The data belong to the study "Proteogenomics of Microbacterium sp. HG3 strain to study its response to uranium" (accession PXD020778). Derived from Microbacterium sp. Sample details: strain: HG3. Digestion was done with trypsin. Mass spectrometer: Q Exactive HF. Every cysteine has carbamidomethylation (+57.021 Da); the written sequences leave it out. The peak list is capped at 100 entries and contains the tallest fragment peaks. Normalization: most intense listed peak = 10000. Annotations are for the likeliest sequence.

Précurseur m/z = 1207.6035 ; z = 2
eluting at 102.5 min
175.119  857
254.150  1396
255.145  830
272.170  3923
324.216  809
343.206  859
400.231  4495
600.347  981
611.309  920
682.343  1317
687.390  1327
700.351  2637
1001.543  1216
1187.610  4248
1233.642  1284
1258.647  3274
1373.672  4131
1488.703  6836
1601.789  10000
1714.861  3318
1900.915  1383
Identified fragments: {"y1": 175.119, "y2": 272.170, "y3": 343.206, "y4": 400.231, "y6": 600.347, "y7": 687.390, "y10": 1001.543, "y12": 1187.610, "y13": 1258.647, "y14": 1373.672, "y15": 1488.703, "y16": 1601.789, "y17": 1714.861, "y19": 1900.915, "b7": 700.351, "y2-NH3": 255.145, "b3-H2O": 254.150, "b6-H2O": 611.309, "b7-H2O": 682.343}
Plausible peptides:
  GTILEDAILDDAGENSLSSIGAPR	99%
Mods: none
Calculated monoisotopic mass: 2413.1973 Da
Precursor error: -2.0 ppm
Bond coverage: 14 of 23
Observed mass: 2413.192 Da